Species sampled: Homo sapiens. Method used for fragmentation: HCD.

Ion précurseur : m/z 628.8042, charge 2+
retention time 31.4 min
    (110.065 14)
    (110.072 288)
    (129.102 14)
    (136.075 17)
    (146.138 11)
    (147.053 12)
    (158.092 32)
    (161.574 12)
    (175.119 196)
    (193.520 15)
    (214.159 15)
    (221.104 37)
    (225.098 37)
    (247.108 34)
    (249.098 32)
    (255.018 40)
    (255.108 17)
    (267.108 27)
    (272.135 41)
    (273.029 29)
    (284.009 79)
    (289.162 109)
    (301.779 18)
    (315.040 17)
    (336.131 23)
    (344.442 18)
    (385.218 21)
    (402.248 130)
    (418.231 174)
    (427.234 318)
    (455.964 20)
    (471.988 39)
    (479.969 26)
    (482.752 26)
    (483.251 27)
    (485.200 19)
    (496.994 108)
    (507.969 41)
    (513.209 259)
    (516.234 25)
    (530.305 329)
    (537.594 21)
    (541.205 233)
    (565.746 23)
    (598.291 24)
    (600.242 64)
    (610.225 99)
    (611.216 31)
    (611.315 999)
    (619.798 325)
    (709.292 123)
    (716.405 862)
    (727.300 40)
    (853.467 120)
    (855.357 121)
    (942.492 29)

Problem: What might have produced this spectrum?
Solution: [Gln->pyro-Glu]-QYEHSVQINR [secure]

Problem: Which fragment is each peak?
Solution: 110.072 H immonium | 136.075 Y immonium | 158.092 y1-NH3 | 175.119 y1 | 225.098 int(HS) | 247.108 a2 | 249.098 int(EH-H2O) | 267.108 int(EH) | 272.135 y2-NH3 | 289.162 y2 | 385.218 y3-NH3 | 402.248 y3 | 418.231 y7-H2O++ | 427.234 y7++ | 482.752 y8-H2O++ | 483.251 y8-NH3++ | 513.209 a4 | 530.305 y4 | 541.205 b4 | 610.225 b5-H2O | 611.216 b5-NH3 | 619.798 p-H2O++ | 709.292 b6-H2O | 716.405 y6 | 727.300 b6 | 853.467 y7 | 855.357 b7

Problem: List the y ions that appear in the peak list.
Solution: y1, y2, y3, y4, y6 and y7.